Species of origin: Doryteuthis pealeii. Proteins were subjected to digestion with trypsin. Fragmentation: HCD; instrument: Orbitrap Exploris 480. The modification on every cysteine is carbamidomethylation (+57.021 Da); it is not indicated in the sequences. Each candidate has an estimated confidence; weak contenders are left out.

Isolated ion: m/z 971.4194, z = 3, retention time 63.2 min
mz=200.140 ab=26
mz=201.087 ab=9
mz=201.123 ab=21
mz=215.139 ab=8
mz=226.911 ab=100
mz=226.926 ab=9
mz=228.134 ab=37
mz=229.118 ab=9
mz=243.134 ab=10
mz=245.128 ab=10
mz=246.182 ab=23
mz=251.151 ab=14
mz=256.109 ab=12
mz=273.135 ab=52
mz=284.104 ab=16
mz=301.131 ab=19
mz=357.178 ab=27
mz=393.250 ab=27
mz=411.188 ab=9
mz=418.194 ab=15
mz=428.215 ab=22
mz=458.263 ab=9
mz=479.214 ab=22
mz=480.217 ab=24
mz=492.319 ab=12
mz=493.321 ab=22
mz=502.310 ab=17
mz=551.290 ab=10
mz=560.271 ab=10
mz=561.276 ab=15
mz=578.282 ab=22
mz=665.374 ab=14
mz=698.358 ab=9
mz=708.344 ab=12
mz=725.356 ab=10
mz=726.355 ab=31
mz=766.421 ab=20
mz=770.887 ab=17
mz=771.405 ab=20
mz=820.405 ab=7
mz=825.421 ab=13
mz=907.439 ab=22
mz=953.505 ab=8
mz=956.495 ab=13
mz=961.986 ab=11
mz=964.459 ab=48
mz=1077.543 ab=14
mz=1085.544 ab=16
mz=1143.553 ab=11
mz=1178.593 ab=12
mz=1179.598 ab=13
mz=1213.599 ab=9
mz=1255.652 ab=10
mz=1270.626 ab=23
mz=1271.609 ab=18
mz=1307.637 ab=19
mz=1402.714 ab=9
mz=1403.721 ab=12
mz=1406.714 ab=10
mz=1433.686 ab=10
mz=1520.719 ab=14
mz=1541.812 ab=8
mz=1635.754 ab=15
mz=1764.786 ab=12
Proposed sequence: NWDSM(+15.99)GVNDLEDSYGQEW(+3.99)TYAQRK
Chance of being right: 0.90
Chemical formula: C124H178N34O46S
Calculated monoisotopic mass: 2911.2355 Da
Cleavages seen: 12 of 23
Source protein: Sodium/potassium-transporting ATPase subunit alpha (A4LAB2)
Order not shown by the fragments: N1-W2, D3-L10, A21-K24
Peaks accounted for: 273.135 a2; 1270.626 y10; 766.421 y6; 301.131 b2; 502.310 y4; 284.104 b2-NH3; 1085.544 y8; 1635.754 y13; 665.374 y5; 1520.719 y12; 956.495 y7; 1764.786 y14; 708.344 y11-H2O 2+; 1433.686 y11; 1213.599 y9